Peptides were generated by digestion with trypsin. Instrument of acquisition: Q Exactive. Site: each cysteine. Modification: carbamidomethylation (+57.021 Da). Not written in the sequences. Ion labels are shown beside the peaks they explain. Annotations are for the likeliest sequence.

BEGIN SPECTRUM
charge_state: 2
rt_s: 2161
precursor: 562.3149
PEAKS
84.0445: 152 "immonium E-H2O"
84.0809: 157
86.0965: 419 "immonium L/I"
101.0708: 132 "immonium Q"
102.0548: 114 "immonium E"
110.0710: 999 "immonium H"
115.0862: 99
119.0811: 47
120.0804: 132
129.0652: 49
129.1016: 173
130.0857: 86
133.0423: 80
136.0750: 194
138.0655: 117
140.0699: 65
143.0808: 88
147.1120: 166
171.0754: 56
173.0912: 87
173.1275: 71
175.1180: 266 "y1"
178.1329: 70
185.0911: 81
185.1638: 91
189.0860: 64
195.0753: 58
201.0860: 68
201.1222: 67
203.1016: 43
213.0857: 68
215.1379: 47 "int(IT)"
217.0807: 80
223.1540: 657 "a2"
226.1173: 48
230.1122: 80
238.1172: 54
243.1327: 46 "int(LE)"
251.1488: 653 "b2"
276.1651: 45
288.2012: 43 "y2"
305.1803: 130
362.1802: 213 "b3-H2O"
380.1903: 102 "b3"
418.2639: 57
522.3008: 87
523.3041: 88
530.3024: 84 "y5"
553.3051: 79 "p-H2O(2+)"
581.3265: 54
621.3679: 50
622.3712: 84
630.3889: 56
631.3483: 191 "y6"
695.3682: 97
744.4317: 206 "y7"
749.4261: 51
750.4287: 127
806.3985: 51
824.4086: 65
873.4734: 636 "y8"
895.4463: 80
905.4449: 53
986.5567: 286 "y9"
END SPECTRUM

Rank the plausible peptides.
* HLEITGGQIR (prob. 99%)
Looks chimeric with: ETAENYLGTK (2+), giving y1 147.1120, y3 305.1803, y4 418.2639, y5 581.3265, y6 695.3682, y7 824.4086, y8 895.4463